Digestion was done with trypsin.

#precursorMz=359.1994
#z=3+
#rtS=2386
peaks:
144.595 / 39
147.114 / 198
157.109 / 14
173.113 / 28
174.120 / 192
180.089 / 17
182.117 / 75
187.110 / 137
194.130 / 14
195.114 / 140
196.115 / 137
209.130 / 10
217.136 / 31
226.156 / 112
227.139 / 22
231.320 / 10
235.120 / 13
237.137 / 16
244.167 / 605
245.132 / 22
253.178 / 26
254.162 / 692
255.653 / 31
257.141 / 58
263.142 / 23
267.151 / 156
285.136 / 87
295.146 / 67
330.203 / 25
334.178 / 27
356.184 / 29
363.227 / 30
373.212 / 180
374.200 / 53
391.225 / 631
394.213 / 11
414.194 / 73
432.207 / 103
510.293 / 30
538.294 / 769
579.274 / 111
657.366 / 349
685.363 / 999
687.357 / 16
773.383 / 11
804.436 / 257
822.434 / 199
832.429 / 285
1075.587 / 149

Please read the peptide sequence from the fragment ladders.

The precursor, m/z 359.1994 with charge state 3+, has neutral mass 1074.576 Da.

Beginning at water plus a proton (19.018), read the y ions from the C-terminus:
y1 147.114: +128.096 = K
y2 244.167: +97.053 = P
y? 822.434: +578.267 = an unassigned stretch
Taking the last y ion from MH+ leaves 253.15 = a gap (could be P + R, in either order)

b ions read from the N-terminal end; the starting point is a proton (1.007):
b2 254.162: +253.155 = a gap (could be P + R, in either order)
b3 391.225: +137.063 = H
b4 538.294: +147.069 = F
b5 685.363: +147.069 = F
b6 832.429: +147.066 = F
The last b ion falls 225.14 short of MH+ minus water, which corresponds to a gap (could be K + P, in either order)

Result: [gap 253.155]HFFFPK, incomplete where a mass is shown.

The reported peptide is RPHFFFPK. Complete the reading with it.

RP weighs 253.154, for the gap of 253.155.
Peptide mass: 1074.576 Da (calculated).

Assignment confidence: confident
Marked peaks: b5+ 685.363 | b4+ 538.294 | b2+ 254.162 | b3+ 391.225 | y2+ 244.167 | a5+ 657.366 | b6+ 832.429 | a6+ 804.436 | y6+ 822.434 | y1+ 147.114 | b3-H2O+ 373.212 | int(FF-CO) 267.151 | parent+ 1075.587 | b3-H2O++ 187.110 | b3++ 196.115 | y2-H2O+ 226.156 | int(HFFF) 579.274 | int(HFF) 432.207 | int(HF) 285.136 | int(FF) 295.146 | int(HF-CO) 257.141 | b3-NH3+ 374.200 | int(FP-CO) 217.136 | a3+ 363.227 | a4+ 510.293 | b5-H2O++ 334.178 | y2-NH3+ 227.139 | int(FP) 245.132 | b2-NH3+ 237.137 | int(PH) 235.120 | int(PHFFFP) 773.383